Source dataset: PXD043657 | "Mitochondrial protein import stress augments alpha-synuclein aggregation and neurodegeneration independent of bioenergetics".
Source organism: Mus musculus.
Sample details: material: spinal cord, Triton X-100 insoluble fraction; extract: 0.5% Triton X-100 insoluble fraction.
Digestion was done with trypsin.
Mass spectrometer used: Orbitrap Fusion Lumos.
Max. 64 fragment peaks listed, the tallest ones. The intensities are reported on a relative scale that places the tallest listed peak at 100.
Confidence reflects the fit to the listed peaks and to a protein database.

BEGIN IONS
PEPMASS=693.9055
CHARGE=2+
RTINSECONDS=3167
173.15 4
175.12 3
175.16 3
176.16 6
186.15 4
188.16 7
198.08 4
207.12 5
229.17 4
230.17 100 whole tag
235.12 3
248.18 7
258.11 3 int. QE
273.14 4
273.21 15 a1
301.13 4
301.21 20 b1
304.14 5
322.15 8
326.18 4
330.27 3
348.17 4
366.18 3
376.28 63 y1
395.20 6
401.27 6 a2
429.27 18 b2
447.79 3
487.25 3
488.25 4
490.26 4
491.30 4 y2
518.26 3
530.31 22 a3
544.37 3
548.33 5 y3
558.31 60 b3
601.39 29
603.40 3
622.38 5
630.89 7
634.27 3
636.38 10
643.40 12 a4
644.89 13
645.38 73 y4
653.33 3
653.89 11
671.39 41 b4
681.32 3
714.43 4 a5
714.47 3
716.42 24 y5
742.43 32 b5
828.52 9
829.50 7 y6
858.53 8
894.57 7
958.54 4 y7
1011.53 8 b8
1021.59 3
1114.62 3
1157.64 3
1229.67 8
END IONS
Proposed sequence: [TMT6plex]-AQEIAPGDK[TMT6plex]
P(correct): 0.99
Mods: a TMT 6/10/11-plex tag on the N-terminus and a TMT 6/10/11-plex tag on K9
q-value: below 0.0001
Source protein: Peptidyl-prolyl cis-trans isomerase D (Ppid, Q9CR16)
Location: 333-341